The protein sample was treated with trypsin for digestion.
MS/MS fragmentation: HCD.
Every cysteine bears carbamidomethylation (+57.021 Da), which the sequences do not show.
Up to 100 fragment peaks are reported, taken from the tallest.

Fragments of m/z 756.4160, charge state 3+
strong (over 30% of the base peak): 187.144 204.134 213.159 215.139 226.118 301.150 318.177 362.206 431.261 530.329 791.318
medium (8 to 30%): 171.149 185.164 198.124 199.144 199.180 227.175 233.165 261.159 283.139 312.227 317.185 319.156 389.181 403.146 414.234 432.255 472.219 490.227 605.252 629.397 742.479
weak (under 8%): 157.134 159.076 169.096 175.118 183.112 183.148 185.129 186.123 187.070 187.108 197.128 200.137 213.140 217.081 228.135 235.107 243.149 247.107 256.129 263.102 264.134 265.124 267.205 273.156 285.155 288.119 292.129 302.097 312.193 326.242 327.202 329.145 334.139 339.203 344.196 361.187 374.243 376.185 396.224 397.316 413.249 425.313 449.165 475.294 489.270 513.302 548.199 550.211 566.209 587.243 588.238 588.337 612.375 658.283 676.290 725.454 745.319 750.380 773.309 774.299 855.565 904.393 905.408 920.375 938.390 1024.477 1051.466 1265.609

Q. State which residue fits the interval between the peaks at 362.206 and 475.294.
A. Spacing 113.088 -> leucine or isoleucine (L/I), residue mass 113.084.

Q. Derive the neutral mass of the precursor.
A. A neutral mass of 2266.226 Da follows from (m/z − 1.00728) × 3.

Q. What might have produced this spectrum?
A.
1. TLFLPQYTDADFILVVLNGK (99%)

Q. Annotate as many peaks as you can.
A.
* 215.139 = b2
* 187.144 = a2
* 226.118 = PQ internal
* 318.177 = y3
* 362.206 = b3
* 204.134 = y2
* 431.261 = y4
* 213.159 = LV internal
* 530.329 = y5
* 301.150 = y3-NH3
* 629.397 = y6
* 389.181 = PQY internal
* 185.164 = LV-CO internal
* 742.479 = y7
* 233.165 = LF-CO internal
* 312.227 = LVV internal
* 414.234 = y4-NH3
* 605.252 = PQYTD internal
* 199.144 = VV internal
* 227.175 = IL internal
* 261.159 = LF internal
* 198.124 = PQ-CO internal
* 171.149 = VV-CO internal
* 199.180 = IL-CO internal
* 490.227 = PQYT internal
* 403.146 = TDAD internal
* 513.302 = y5-NH3
* 302.097 = DAD internal
* 326.242 = ILV internal
* 475.294 = b4
* 228.135 = LN internal
* 217.081 = TD internal
* 186.123 = y2-H2O
* 855.565 = y8
* 676.290 = PQYTDA internal
* 285.155 = LNG internal
* 263.102 = DF internal
* 235.107 = DF-CO internal
* 327.202 = VLN internal
* 374.243 = LFL internal
* 187.070 = DA internal
* 376.185 = DFI internal
* 344.196 = b3-H2O
* 425.313 = ILVV internal
* 288.119 = TDA internal
* 1265.609 = b11
* 449.165 = DADF internal
* 292.129 = QY internal
* 200.137 = LN-CO internal
* 413.249 = y4-H2O
* 159.076 = DA-CO internal
* 334.139 = ADF internal
* 489.270 = DFIL internal
* 725.454 = y7-NH3
* 264.134 = QY-CO internal
* 197.128 = b2-H2O
* 339.203 = LPQ internal
* 187.108 = y2-NH3
* 612.375 = y6-NH3

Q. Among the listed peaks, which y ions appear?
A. y2, y3, y4, y5, y6, y7 and y8.

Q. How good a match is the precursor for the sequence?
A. Expected m/z 756.4156; deviation +0.6 ppm.

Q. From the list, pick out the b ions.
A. b2, b3, b4 and b11.

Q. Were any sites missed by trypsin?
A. Zero missed sites.